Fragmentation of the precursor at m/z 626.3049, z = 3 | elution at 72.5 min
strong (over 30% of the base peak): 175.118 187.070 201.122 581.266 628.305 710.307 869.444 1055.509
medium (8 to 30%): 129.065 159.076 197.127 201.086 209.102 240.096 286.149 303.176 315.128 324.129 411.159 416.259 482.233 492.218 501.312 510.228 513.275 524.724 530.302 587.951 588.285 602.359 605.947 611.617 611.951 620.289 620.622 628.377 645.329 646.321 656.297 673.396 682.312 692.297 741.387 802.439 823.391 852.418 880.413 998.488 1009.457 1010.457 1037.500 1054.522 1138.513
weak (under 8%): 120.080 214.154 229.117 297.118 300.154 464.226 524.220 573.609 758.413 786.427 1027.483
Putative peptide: not identified
Observed mass: 1875.893 Da

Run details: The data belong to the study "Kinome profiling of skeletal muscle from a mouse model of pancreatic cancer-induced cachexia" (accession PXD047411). This sample is of Mus musculus origin. Sample conditions: strain: C57BL/6J; material: quadriceps muscle; extract: multiplexed kinase inhibitor bead enrichment. Proteins were cut into peptides with trypsin. Run on Q Exactive HF, fragmented with HCD.